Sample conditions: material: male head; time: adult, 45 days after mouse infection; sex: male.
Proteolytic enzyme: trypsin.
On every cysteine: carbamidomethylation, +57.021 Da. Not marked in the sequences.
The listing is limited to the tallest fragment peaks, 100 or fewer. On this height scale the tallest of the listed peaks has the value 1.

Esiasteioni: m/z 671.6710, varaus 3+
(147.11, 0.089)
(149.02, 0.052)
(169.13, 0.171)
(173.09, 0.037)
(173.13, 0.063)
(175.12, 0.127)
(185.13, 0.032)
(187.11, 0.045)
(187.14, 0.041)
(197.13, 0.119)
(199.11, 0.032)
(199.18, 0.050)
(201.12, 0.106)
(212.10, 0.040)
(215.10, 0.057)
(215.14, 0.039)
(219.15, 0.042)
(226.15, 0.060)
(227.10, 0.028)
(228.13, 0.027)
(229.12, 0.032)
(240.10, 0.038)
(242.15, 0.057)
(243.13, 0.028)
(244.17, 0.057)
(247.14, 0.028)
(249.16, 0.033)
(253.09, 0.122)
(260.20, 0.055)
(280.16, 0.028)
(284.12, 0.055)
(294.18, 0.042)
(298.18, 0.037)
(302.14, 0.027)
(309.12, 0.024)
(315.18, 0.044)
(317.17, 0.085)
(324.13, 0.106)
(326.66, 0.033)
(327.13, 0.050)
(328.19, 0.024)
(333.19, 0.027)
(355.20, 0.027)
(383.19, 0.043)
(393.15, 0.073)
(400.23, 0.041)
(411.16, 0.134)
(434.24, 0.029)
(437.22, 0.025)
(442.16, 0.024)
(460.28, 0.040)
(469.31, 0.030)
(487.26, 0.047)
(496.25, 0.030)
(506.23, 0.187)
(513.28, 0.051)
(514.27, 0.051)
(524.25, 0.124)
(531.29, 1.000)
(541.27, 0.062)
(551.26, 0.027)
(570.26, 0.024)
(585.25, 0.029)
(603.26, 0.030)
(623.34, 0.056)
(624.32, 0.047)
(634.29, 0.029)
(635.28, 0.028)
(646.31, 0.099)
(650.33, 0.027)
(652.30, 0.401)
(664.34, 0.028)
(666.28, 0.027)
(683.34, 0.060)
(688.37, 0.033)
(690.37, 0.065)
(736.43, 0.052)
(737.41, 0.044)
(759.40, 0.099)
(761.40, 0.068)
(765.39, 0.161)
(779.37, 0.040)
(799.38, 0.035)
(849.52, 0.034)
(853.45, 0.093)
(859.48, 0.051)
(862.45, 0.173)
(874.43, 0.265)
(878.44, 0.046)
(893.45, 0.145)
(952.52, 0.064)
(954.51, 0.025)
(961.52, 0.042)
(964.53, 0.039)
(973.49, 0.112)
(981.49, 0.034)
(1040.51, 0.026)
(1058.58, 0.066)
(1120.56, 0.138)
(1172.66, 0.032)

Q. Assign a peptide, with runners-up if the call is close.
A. DHASIQIQFVDLDPTTGR
Estimated confidence: confident, 99%
Other candidates: n/a

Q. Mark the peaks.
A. 173.13 -> int SI-CO, 175.12 -> y1+, 187.11 -> int VD-CO, 199.11 -> int PT, 201.12 -> int SI, 215.10 -> int VD, 219.15 -> int FV-CO, 229.12 -> int DL, 242.15 -> int IQ, 247.14 -> int FV, 253.09 -> b2+, 315.18 -> y3-H2O+, 324.13 -> b3+, 326.66 -> b6++, 328.19 -> int VDL, 333.19 -> y3+, 383.19 -> b7++, 393.15 -> b4-H2O+, 411.16 -> b4+, 434.24 -> y4+, 496.25 -> a5+, 506.23 -> b5-H2O+, 513.28 -> y5-H2O+, 524.25 -> b5+, 531.29 -> y5+, 634.29 -> b6-H2O+, 635.28 -> b6-NH3+, 646.31 -> y6+, 652.30 -> b6+, 759.40 -> y7+, 765.39 -> b7+, 874.43 -> y8+, 893.45 -> b8+, 973.49 -> y9+, 1040.51 -> b9+, 1120.56 -> y10+

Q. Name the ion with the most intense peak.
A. The peak at m/z 531.29 comes from y5+, that is, the last 5 residues (PTTGR), charge 1+.